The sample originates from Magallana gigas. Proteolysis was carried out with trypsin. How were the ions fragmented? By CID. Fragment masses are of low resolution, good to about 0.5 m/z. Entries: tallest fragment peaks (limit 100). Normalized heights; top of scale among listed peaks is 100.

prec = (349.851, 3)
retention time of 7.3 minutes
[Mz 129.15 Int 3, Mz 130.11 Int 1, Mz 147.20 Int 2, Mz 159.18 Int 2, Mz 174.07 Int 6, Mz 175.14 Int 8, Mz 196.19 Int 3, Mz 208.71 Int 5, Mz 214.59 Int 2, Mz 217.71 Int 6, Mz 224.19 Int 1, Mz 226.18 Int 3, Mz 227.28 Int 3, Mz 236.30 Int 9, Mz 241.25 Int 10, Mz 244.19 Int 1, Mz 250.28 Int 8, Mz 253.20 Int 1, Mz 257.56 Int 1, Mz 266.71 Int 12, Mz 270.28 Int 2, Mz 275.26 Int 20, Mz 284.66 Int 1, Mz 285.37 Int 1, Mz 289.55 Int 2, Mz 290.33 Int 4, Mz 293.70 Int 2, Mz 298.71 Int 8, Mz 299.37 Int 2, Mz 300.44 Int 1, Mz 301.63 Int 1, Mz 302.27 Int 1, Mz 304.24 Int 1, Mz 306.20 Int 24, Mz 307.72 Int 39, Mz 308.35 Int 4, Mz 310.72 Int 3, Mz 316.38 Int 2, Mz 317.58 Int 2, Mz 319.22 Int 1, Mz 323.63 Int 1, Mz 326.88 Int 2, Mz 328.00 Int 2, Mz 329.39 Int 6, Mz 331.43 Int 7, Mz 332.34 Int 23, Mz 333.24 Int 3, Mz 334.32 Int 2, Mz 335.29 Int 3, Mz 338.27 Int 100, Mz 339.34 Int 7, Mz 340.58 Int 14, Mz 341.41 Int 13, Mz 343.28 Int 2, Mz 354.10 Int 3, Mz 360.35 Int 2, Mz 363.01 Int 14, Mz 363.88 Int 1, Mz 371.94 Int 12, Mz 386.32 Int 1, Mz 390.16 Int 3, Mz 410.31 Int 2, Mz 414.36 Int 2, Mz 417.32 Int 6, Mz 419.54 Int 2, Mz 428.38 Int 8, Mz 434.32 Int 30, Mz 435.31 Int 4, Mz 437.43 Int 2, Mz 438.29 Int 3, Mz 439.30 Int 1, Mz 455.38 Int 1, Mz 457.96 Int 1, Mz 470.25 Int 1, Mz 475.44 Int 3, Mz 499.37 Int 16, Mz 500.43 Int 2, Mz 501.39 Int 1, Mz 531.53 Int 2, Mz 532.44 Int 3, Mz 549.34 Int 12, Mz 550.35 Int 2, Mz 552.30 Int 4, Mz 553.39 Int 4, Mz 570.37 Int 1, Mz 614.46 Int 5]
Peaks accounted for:
- y1 +R, 175.14
- y2 +M, 306.20
- y3 +Q, 434.32
- y4 +D, 549.34
- y4++, 275.26
- y5++ +A, 310.72
- b2 +LR, 270.28
- b4 +GT, 428.38
- b5 +A, 499.37
- b6 +D, 614.46
- b6++, 307.72
- b7++ +Q, 371.94
- b5-H2O++, 241.25
- b7-H2O++, 363.01
- y3 isotope, 435.31
- b5 isotope, 500.43
- y4 isotope, 550.35
Shortlist:
* LRGTADQMR [very high]
Bond coverage: 6 of 8 | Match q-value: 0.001 | Observed mass: 1046.531 Da | Residues whose order the peaks leave open: L1-R2, G3-T4